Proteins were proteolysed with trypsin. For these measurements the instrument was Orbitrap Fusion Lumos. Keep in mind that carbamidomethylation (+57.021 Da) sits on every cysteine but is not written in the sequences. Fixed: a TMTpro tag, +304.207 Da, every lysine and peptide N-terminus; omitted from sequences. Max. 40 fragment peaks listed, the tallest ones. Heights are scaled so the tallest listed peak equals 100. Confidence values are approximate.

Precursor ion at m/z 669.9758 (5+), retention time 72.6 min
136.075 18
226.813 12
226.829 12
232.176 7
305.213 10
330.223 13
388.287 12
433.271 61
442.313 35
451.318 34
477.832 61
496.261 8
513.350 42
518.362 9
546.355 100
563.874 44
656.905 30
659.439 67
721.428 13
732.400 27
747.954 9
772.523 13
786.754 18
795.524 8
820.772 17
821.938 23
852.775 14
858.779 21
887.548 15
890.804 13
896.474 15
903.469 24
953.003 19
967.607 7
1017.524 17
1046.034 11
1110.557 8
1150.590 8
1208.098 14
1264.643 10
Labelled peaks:
- y1, 451.318
- y2++, 442.313
- y3++, 477.832
- y4++, 513.350
- y5++, 563.874
- y7++, 656.905
- y8++, 721.428
- y14+++, 732.400
- y15+++, 786.754
- y17+++, 858.779
- y18+++, 896.474
- b1, 433.271
- b2, 546.355
- b3, 659.439
- b4, 772.523
- b5, 887.548
- b11++, 821.938
- b12++, 903.469
- b13++, 953.003
- b14++, 1017.524
- b15++, 1046.034
- b16++, 1110.557
- a2, 518.362
- Imm-Y, 136.075
- tag ion, 305.213
Candidate sequences:
1. QILLDTYYGRDYVEGETAAKK (high, 99%)
Modified residues: only the fixed ones | Precursor mass error: -0.4 ppm | Intensity explained: 82% | Neutral mass: 3344.843 Da